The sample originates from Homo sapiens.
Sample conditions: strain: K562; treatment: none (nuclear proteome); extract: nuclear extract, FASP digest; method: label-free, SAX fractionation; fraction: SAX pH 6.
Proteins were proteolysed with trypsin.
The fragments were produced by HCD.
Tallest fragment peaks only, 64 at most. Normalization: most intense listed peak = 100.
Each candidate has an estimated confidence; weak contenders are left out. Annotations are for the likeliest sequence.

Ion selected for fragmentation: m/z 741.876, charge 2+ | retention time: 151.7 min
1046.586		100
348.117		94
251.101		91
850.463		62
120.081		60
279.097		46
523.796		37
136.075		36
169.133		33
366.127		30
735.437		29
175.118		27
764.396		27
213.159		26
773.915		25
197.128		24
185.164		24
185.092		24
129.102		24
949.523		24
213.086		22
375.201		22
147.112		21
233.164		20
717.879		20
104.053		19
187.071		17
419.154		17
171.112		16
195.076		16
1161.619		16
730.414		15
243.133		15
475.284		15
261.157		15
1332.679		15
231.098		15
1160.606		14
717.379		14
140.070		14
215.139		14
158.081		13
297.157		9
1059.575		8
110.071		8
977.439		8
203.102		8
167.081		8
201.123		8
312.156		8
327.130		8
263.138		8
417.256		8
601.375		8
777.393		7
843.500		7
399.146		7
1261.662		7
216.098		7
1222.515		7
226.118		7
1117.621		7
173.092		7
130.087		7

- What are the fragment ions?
  y1 = 147.11 | y5 = 475.28 | y7 = 735.44 | y8 = 850.46 | y9 = 949.52 | y10 = 1046.59 | y10++ = 523.80 | y11 = 1117.62 | b2 = 279.10 | b3 = 366.13 | y1-H2O = 129.10 | y1-NH3 = 130.09 | b3-H2O = 348.12 | b4-H2O = 419.15 | a2 = 251.10 | internal PV-CO = 169.13 | internal GL = 171.11 | internal PV = 197.13 | internal IS = 201.12 | internal SAG = 216.10 | internal FI-CO = 233.16 | internal FI = 261.16 | internal PVN[+0.9840] = 312.16 | imm F = 120.08 | imm Y = 136.08

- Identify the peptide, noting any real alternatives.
  DYSAPVN[+0.9840]FISAGLK
Probability: 0.99
Other candidates: none in contention